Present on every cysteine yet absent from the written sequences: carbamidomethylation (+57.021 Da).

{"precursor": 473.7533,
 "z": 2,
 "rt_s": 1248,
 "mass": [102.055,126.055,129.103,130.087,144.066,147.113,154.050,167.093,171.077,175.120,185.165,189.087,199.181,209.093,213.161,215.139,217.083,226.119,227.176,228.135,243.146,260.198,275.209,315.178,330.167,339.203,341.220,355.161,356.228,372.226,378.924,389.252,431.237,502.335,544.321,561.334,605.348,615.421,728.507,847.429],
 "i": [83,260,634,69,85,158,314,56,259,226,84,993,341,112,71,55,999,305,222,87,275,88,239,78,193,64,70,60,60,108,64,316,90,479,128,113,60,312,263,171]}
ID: VGNDTTLAR (90%)
PTMs: none; Elemental formula: C38H67N13O15; Calculated monoisotopic mass: 945.4880 Da; Measured neutral mass: 945.492 Da
Identified fragments: 175.120 [y1+], 561.334 [y5+], 847.429 [y8+], 330.167 [y6-NH3++], 129.103 [a2+], 243.146 [a3+]
Probable co-eluting peptide: SELIINKK (2+), giving 147.113 [y1+], 217.083 [b2+], 275.209 [y2+], 389.252 [y3+], 502.335 [y4+], 615.421 [y5+], 728.507 [y6+]

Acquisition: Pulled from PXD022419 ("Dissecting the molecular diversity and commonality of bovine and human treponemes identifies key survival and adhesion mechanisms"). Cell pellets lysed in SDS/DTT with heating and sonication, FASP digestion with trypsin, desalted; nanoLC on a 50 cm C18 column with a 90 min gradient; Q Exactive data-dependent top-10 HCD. Sample conditions: material: cell pellet. The proteins had been digested by trypsin. Recorded on Q Exactive.